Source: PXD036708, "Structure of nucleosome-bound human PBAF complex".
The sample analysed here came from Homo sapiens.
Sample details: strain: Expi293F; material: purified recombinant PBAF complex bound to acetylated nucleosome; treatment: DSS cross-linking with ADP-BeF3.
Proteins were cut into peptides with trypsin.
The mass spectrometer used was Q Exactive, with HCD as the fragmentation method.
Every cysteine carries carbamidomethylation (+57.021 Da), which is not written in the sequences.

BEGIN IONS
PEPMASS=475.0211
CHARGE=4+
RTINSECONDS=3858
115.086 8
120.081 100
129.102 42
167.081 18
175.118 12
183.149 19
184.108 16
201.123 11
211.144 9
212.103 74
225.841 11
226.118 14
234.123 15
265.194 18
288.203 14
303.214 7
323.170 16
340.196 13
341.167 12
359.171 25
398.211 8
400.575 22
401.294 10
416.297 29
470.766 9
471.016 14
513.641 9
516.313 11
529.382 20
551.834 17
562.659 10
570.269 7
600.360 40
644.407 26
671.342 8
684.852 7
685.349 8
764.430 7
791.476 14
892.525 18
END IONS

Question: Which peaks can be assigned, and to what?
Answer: immonium F 120.081; b(2) 212.103; y(1)-H2O 129.102; y(10)^2 600.360; y(3) 416.297; y(5) 644.407; b(3) 359.171; y(10)^3 400.575; y(4) 529.382; int PL-CO 183.149; y(4)^2 265.194; y(7) 892.525; y(9)^2 551.834; a(2) 184.108; y(6) 791.476; parent-NH3^4+i 471.016; int PNK 340.196; y(14)^3 562.659; y(13)^3 513.641; int PL 211.144; parent-NH3^4 470.766; int PPLTFD 671.342; b(7)^2 398.211; b(12)^2+i 685.349; b(12)^2 684.852; y(2) 303.214; b(5) 570.269

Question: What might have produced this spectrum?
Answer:
  PNFPNKPPLTFDIIRK, 99%

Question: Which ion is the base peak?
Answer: m/z 120.081 = immonium F; the immonium ion of phenylalanine.

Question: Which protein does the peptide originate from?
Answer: Protein polybromo-1 (PBRM1, Q86U86), residues 812 to 827.

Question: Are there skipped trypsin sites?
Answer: After R15; 1 in total.

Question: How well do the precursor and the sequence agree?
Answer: The error is -3.6 ppm relative to the theoretical m/z of 475.0228.